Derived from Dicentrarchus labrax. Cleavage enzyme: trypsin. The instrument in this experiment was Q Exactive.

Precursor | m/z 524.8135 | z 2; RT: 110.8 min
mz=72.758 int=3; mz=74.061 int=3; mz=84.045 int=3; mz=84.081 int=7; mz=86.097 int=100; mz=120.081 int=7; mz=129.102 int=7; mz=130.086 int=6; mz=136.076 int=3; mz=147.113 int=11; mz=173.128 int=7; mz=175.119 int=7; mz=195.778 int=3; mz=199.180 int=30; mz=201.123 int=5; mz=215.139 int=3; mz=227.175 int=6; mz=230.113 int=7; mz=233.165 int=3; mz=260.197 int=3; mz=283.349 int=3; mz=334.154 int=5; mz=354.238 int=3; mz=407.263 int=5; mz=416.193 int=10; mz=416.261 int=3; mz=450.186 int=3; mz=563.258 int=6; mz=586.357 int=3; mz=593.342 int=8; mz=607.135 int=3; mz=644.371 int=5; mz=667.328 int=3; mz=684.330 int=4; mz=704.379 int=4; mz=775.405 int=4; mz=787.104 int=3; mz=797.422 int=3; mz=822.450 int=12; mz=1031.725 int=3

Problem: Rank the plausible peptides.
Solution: {"LLTQWFIK": "99%"}

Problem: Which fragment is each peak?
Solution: 74.061 imm(T) | 84.045 imm(Q-NH3) | 84.081 imm(K-NH3) | 86.097 imm(L/I) | 120.081 imm(F) | 129.102 y1-H2O | 130.086 y1-NH3 | 147.113 y1 | 199.180 a2 | 215.139 int. LT | 227.175 b2 | 230.113 int. TQ | 260.197 y2 | 334.154 int. WF | 407.263 y3 | 416.193 int. TQW | 563.258 int. TQWF | 593.342 y4 | 704.379 y5-NH3 | 822.450 y6

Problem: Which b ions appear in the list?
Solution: b2.

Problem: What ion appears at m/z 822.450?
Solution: The signal at m/z 822.450 is annotated y6: the last 6 residues (TQWFIK), charge 1+.

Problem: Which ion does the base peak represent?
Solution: m/z 86.097 is imm(L/I): the immonium ion of leucine or isoleucine.

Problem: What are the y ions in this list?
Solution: y1, y2, y3, y4 and y6.